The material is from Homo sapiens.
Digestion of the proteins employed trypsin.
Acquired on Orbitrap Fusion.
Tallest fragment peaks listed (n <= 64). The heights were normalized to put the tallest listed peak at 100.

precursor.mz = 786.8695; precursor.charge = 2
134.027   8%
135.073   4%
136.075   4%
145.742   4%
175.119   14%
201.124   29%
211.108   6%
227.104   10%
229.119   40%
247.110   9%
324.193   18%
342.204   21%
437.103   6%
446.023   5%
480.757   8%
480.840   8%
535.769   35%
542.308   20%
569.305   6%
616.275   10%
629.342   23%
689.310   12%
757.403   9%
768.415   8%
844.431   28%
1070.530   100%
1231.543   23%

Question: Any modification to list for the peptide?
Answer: Yes, record carboxymethylation on C4.

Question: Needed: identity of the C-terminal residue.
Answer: Arginine, written R.

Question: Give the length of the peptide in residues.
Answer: Its length is 14 residues.

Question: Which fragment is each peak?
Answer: y1 +R 175.119 | y5 542.308 | y6 +S 629.342 | y7 +Q 757.403 | y8 +S 844.431 | y10 +PE 1070.530 | y10++ 535.769 | y11 +C[Carboxymethyl] 1231.543 | y11++ 616.275 | b2 +EV 229.119 | b3 +L 342.204 | b2-H2O 211.108 | b3-H2O 324.193 | a2 201.124 | internal-PE 227.104

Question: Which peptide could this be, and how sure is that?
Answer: {"EVLC[Carboxymethyl]PESQSPNGVR": "confident, 99%"}

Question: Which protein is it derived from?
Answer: Ribosomal RNA processing protein 1 homolog B (RRP1B, Q14684), residues 152 to 165.

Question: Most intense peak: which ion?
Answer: m/z 1070.530: y10, the last 10 residues (PESQSPNGVR), charge 1+.

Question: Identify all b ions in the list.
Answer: b2 and b3.